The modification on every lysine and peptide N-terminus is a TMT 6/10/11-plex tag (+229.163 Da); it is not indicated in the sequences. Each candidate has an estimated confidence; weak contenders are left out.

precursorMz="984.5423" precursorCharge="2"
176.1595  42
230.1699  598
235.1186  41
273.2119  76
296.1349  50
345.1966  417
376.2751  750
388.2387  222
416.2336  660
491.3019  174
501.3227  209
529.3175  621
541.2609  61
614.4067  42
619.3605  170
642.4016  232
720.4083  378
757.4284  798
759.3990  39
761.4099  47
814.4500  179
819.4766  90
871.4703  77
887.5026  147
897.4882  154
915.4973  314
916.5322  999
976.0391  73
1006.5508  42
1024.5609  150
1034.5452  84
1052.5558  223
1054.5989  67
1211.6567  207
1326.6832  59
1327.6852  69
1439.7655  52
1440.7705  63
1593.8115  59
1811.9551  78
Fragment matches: cleaved tag = 230.1699 | internal-HP = 235.1186 | internal-GTH = 296.1349 | b1 = 345.1966 | y1 = 376.2751 | a2 = 388.2387 | b2 = 416.2336 | y2 = 491.3019 | a3 = 501.3227 | b3 = 529.3175 | internal-PVTQD = 541.2609 | a4 = 614.4067 | y3 = 619.3605 | b4 = 642.4016 | y4 = 720.4083 | b5 = 757.4284 | b6 = 814.4500 | y5 = 819.4766 | a7 = 887.5026 | b7-H2O = 897.4882 | b7 = 915.4973 | y6 = 916.5322 | a8 = 1024.5609 | b8-H2O = 1034.5452 | b8 = 1052.5558 | y9 = 1211.6567 | y10 = 1326.6832 | y10 isotope = 1327.6852 | y11 = 1439.7655 | y11 isotope = 1440.7705
Plausible peptides:
#1 DAILDGTHPVTQDK 0.99
Modified residues: only the fixed ones
Calculated monoisotopic mass: 1967.0730 Da
Share of listed intensity explained: 93%
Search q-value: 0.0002
From protein: Rhea, isoform B (rhea, Q9VSL8)
Residues: 229-242
Observed mass: 1967.070 Da
Order taken from the database: none

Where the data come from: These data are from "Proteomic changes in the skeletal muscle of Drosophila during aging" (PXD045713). Species of origin: Drosophila melanogaster. Sample details: run type: fraction series; strain: w1118; material: thorax (skeletal muscle), male; mixed conditions: age 1 week and 8 weeks; fraction: 8. Proteins were subjected to digestion with trypsin. Fragmentation by HCD; spectra measured on Orbitrap Fusion.